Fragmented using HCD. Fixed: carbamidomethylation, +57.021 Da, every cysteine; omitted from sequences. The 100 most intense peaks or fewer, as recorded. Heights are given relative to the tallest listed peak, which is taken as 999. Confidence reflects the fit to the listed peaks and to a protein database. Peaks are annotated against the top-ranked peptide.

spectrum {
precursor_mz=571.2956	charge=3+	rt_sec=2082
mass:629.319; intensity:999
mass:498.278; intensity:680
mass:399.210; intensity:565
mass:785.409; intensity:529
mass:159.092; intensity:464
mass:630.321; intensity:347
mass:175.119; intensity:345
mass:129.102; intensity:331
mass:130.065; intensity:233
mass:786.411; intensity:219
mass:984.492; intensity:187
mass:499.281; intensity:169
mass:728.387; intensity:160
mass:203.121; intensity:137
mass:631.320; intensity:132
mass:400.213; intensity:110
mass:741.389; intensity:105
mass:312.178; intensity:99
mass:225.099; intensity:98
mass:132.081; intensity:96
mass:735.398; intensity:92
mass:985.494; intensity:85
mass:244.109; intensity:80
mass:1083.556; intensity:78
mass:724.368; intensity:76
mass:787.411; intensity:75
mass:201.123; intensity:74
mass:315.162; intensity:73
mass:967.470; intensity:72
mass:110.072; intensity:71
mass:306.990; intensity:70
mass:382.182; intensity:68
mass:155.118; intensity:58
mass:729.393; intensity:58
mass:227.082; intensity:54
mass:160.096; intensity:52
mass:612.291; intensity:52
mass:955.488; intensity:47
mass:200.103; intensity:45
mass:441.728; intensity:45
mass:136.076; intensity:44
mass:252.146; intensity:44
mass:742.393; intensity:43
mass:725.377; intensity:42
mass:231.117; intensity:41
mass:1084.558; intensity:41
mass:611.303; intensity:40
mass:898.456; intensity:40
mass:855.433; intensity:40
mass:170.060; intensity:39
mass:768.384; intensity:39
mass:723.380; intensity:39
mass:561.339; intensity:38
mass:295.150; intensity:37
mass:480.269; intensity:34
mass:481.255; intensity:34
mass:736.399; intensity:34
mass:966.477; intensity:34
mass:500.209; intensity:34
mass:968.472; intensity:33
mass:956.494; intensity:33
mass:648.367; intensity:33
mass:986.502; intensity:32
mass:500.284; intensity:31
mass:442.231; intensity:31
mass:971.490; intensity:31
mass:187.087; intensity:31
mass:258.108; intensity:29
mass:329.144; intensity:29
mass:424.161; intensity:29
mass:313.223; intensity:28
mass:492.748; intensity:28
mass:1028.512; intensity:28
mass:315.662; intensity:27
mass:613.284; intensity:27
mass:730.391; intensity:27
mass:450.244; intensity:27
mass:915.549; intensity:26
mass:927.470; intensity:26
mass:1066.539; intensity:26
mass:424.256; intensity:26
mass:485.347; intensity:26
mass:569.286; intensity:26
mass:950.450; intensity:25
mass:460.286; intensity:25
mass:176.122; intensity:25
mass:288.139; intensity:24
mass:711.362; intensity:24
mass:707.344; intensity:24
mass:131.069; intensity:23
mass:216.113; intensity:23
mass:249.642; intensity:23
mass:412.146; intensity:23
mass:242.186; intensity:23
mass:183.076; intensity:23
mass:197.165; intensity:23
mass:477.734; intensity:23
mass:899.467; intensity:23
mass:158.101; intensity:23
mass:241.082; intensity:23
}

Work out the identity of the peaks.
mz,ion
629.319,y5
498.278,y4
399.210,y3
785.409,y7
159.092,imm W
630.321,y5 M+1
175.119,y1
786.411,y7 M+1
984.492,b9
499.281,y4 M+1
728.387,y6
203.121,VM-CO internal
631.320,y5 M+2
400.213,y3 M+1
741.389,b7
312.178,y2
225.099,SH internal
985.494,b9 M+1
244.109,GW internal
1083.556,b10
724.368,b7-NH3
787.411,y7 M+2
315.162,y5^2
967.470,b9-NH3
110.072,imm H
382.182,y3-NH3
729.393,y6 M+1
160.096,imm W M+1
612.291,y5-NH3
200.103,AQ internal
742.393,b7 M+1
725.377,b7-NH3 M+1
231.117,VM internal
1084.558,b10 M+1
611.303,y5-H2O
768.384,y7-NH3
723.380,b7-H2O
295.150,y2-NH3
480.269,y4-H2O
481.255,y4-NH3
966.477,b9-H2O
968.472,b9-NH3 M+1
956.494,a9
986.502,b9 M+2
500.284,y4 M+2
442.231,LAQE internal
971.490,y8
258.108,QE internal
329.144,AQE internal
313.223,b3
492.748,b9^2
1028.512,y9
315.662,y5^2 M+1
730.391,y6 M+2
927.470,b8
1066.539,b10-NH3
424.256,b4-NH3
176.122,y1 M+1
288.139,GVM internal
711.362,y6-NH3
216.113,GW-CO internal
249.642,y4^2
242.186,b2
477.734,y8-NH3^2

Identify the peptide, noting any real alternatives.
KLAQENGWGVMVSHR
Assignment confidence: firm

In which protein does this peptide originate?
Gamma-enolase (ENO2, P09104), residues 358 to 372.

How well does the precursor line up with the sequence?
The calculated m/z is 571.2947, so the error is +1.5 ppm.